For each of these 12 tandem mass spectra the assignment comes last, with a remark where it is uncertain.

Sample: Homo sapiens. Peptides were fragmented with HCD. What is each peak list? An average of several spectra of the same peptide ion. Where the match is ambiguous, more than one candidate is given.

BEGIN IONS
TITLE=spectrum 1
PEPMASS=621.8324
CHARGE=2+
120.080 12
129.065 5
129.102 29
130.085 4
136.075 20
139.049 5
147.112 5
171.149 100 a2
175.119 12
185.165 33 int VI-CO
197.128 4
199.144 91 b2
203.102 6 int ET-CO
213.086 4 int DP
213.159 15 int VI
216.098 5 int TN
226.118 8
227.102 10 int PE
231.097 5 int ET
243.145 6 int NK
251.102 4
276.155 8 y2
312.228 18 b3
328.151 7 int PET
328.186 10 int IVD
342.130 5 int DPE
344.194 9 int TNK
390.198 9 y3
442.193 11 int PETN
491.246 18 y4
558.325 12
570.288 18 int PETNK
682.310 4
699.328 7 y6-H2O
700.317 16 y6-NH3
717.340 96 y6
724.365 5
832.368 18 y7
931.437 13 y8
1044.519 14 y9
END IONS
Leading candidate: VVIVDPETNKE
Confidence: confident
Modifications: none | Protein match: Desmoplakin (DSP, P15924) | Taxon: Homo sapiens

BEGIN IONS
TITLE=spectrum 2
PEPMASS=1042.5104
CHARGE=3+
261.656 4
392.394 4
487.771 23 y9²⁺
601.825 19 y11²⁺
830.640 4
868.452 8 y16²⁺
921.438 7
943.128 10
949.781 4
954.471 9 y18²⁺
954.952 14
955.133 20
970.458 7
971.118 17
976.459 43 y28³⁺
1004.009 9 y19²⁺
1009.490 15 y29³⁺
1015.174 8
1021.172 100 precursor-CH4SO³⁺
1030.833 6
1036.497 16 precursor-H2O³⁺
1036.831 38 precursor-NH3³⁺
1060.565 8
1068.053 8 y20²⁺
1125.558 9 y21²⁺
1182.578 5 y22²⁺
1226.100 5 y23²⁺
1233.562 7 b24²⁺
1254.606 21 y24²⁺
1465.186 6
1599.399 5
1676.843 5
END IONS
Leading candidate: VVTGNM(ox)GSNDKVGDFVATDLDTGRPSTTVR
Confidence: probable
Modifications: oxidation on M6 | Protein match: Desmoglein-1 (DSG1, Q02413) | Taxon: Homo sapiens

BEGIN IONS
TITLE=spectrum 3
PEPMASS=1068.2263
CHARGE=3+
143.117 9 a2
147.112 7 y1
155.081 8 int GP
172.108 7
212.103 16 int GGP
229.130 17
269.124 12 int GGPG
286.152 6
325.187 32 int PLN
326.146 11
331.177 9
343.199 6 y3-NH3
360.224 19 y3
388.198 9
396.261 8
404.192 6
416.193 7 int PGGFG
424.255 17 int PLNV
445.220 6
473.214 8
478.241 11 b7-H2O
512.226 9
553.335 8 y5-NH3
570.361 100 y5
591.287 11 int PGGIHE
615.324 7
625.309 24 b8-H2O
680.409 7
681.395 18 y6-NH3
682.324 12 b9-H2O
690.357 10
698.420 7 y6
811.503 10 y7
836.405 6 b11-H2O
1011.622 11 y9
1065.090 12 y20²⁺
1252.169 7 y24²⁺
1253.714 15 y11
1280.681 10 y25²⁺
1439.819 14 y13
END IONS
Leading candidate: GLGGPGGFGPGGYPGGIHEVSVNQSLLQPLNVK
Confidence: probable
Modifications: none | Protein match: Keratin, type II cytoskeletal 2 epidermal (KRT2, P35908) | Taxon: Homo sapiens

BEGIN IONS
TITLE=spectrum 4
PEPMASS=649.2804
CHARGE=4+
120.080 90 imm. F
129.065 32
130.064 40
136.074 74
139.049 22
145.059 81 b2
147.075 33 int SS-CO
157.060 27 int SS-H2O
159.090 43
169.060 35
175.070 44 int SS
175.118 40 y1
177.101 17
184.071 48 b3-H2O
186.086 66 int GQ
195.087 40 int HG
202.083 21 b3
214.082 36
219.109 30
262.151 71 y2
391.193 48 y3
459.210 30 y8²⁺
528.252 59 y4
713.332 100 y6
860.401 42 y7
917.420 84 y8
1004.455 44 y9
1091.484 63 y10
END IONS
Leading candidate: GSGQSSGFGQHGSGSGQSSGFGQHESR
Confidence: probable
Modifications: none | Protein match: Filaggrin-2 (FLG2, Q5D862) | Taxon: Homo sapiens

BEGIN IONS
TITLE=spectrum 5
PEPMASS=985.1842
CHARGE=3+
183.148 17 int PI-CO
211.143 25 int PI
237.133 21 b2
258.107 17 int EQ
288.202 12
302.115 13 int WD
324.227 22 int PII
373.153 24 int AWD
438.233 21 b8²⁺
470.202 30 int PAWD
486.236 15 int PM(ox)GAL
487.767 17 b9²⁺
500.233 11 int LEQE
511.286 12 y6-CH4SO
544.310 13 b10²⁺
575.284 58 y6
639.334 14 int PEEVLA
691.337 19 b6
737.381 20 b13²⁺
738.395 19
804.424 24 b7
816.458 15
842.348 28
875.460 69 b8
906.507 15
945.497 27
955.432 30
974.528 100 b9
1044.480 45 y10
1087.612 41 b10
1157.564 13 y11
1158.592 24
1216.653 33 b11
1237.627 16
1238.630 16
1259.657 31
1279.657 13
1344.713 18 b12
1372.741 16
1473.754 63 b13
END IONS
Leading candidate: HVPEEVLAVLEQEPIILPAWDPM(ox)GALA
Confidence: confident
Modifications: oxidation on M23 | Protein match: Bleomycin hydrolase (BLMH, Q13867) | Taxon: Homo sapiens

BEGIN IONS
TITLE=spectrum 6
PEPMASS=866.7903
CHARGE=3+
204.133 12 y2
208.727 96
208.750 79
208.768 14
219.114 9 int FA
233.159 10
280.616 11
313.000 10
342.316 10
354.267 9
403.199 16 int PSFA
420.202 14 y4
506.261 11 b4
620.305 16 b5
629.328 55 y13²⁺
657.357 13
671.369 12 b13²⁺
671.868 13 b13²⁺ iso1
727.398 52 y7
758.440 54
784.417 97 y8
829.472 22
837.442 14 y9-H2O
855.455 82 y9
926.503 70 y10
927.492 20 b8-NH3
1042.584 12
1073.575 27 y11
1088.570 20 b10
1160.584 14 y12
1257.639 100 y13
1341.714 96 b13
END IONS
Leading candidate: FTKENPVKGSPGVPSFAAGPPISEGK
Confidence: probable
Modifications: none | Protein match: Corneodesmosin (CDSN, Q15517) | Taxon: Homo sapiens

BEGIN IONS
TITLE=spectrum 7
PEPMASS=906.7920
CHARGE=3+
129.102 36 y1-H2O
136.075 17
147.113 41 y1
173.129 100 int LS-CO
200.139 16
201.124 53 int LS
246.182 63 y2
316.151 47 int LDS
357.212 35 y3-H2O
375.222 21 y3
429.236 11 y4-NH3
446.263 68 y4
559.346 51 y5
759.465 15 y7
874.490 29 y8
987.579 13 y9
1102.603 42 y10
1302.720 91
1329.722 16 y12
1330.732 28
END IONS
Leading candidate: GDTSVVLSMDNNRNLDLDSIIAEVK
Confidence: probable
Modifications: none | Protein match: Keratin, type II cytoskeletal 75 (KRT75, O95678) | Taxon: Homo sapiens

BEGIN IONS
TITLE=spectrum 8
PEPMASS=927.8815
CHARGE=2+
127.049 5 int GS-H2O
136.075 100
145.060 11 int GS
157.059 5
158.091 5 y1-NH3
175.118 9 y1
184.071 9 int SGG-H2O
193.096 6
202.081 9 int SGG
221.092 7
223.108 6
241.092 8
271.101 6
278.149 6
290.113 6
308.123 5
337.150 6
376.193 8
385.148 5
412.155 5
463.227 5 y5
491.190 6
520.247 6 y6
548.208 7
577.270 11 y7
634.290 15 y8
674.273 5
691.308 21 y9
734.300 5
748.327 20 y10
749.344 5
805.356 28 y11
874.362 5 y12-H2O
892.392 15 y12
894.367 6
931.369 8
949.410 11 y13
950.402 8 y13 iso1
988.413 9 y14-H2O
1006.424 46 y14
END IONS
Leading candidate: GTGSSGGSGSGGGGSGGGGGGGSSGR
Confidence: probable
Modifications: none | Protein match: Zinc finger protein 281 (ZNF281, Q9Y2X9) | Taxon: Homo sapiens

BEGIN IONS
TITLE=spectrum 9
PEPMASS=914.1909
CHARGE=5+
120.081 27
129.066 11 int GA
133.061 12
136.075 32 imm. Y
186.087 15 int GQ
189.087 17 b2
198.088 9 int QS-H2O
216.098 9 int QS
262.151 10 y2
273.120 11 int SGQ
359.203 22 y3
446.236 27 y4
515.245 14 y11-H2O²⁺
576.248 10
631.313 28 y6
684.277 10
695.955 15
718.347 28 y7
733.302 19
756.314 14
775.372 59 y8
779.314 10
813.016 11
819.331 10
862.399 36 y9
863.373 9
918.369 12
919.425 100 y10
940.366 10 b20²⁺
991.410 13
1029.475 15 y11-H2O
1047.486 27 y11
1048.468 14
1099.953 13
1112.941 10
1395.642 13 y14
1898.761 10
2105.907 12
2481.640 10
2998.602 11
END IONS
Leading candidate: TSGQSSSC(cam)GQHGATSGQSSSHGQHGSGSSQSSRYGQQGSGSGQSPSR
Confidence: probable
Modifications: carbamidomethylation on C8 | Protein match: Hornerin (HRNR, Q86YZ3) | Taxon: Homo sapiens

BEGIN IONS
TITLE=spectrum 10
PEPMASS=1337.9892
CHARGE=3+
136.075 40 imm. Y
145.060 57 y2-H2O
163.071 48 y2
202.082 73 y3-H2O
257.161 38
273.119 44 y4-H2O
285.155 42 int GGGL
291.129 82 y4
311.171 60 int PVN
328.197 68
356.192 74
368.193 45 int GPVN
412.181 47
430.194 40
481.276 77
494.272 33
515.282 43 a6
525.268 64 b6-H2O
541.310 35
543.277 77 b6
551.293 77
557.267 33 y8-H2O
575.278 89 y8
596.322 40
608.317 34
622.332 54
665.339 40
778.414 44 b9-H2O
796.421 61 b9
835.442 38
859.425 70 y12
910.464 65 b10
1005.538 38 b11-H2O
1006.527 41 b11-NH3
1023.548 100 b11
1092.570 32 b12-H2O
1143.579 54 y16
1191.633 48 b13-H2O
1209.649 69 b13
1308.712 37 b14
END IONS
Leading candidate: LSGEGVGPVNISVVTSSVSSGYGSGSGYGGGLGGGLGGGLGGGLAGGS
Confidence: possible

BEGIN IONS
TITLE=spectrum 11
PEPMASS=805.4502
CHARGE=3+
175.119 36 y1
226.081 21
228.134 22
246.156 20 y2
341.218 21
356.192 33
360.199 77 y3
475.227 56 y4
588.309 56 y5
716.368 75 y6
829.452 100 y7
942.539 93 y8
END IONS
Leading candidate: KNKIISSTTTNANVILQIDNAR
Confidence: probable
Modifications: none | Protein match: Keratin, type I cytoskeletal 28 (KRT28, Q7Z3Y7) | Taxon: Homo sapiens

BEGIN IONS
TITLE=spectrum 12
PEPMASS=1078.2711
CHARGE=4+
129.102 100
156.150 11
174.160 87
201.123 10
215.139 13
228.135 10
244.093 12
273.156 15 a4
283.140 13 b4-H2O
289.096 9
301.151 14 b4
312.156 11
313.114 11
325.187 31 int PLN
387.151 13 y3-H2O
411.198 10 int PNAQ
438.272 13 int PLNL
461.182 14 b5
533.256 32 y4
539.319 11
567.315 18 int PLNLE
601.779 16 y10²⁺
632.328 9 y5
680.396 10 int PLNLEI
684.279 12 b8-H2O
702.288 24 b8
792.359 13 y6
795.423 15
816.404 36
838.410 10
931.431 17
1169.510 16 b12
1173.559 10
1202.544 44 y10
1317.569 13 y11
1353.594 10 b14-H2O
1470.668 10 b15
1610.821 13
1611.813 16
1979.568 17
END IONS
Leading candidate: SGGVC(cam)GPSPPC(cam)ITTVSVNESLLTPLNLEIDPNAQC(cam)VKQEE
Confidence: probable
Modifications: carbamidomethylation on C5, carbamidomethylation on C11 and carbamidomethylation on C35